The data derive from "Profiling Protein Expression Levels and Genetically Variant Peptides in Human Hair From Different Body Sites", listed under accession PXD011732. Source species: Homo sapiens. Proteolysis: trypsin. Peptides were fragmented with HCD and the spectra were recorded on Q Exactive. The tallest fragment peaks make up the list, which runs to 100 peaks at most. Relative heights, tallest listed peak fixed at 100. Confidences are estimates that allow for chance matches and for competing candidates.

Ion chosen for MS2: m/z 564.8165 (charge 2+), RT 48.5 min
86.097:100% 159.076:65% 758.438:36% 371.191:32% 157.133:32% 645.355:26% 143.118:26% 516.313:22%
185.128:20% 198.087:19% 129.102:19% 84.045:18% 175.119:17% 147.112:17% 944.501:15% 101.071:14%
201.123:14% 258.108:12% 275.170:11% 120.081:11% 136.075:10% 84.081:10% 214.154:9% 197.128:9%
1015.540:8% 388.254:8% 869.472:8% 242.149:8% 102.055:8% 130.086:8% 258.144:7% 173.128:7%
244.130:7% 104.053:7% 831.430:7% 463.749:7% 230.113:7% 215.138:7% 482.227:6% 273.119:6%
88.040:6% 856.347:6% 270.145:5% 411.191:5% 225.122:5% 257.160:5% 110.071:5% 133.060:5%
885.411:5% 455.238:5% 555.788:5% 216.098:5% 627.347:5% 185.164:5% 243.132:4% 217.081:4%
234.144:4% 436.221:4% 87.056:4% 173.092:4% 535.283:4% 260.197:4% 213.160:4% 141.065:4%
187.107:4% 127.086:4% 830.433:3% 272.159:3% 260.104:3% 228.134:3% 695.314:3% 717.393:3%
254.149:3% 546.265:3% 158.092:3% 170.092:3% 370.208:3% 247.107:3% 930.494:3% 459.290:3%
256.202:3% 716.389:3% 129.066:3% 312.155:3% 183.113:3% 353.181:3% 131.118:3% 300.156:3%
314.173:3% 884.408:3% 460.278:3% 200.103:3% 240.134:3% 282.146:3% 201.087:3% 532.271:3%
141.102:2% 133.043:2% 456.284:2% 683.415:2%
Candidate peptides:
* LAE[Carbamidomethyl]LEGALQK [good, 90%]
Modifications: carbamidomethylation on E3; Chemical formula: C49H85N13O17; Share of listed intensity explained: 56%; Stretches of unproven order: none
What each peak is: 147.112 -> y1+, 275.170 -> y2+, 388.254 -> y3+, 459.290 -> y4+, 516.313 -> y5+, 645.355 -> y6+, 758.438 -> y7+, 944.501 -> y8+, 1015.540 -> y9+, 185.128 -> b2+, 371.191 -> b3+, 129.102 -> y1-H2O+, 130.086 -> y1-NH3+, 257.160 -> y2-H2O+, 258.144 -> y2-NH3+, 627.347 -> y6-H2O+, 314.173 -> y6-H2O++, 463.749 -> y8-H2O++, 353.181 -> b3-H2O+, 157.133 -> a2+, 129.066 -> int GA, 214.154 -> int LQ-CO, 215.138 -> int LE-CO, 225.122 -> int LE-H2O, 230.113 -> int AE[Carbamidomethyl]-CO, 242.149 -> int LQ, 243.132 -> int LE, 258.108 -> int AE[Carbamidomethyl], 272.159 -> int E[Carbamidomethyl]L-CO, 282.146 -> int E[Carbamidomethyl]L-H2O, 300.156 -> int E[Carbamidomethyl]L, 370.208 -> int GALQ, 84.045 -> imm. E-H2O, 84.081 -> imm. K-NH3, 86.097 -> imm. L/I, 101.071 -> imm. Q, 102.055 -> imm. E